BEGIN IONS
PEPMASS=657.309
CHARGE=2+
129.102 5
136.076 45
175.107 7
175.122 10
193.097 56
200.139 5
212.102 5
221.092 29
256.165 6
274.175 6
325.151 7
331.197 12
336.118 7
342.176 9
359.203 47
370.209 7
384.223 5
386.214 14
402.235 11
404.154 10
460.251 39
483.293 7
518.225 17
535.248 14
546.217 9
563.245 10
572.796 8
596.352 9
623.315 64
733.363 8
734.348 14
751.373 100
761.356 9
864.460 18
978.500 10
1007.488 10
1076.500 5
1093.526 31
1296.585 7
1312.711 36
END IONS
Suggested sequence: GYS(+27.99)NIQYTPSR - 0.90
PTMs: formylation on S3 | Elemental formula: C57H84N16O20 | Calculated monoisotopic mass: 1312.6048 Da | Matched intensity: 71% | Cleavages seen: 7 of 10 | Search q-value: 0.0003 | Neutral mass: 1312.603 Da
Fragment assignments: 359.203 = y3 +PSR, 460.251 = y4 +T, 623.315 = y5 +Y, 751.373 = y6 +Q, 864.460 = y7 +I, 978.500 = y8 +N, 1093.526 = y9 +S(+27.99), 221.092 = b2 +GY, 336.118 = b3 +S(+27.99), 563.245 = b5 +NI, 342.176 = y3-NH3, 733.363 = y6-H2O, 734.348 = y6-NH3, 1076.500 = y9-NH3, 546.217 = b5-NH3, 193.097 = a2, 535.248 = a5, 136.076 = Y immonium

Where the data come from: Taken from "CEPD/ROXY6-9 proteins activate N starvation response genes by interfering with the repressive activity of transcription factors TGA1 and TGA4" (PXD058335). Species sampled: Arabidopsis thaliana. Proteins were cut into peptides with trypsin. The peptides were measured on Q Exactive HF. Peaks come from MaxQuant's processed lists, in which most multiply charged fragments are given as 1+.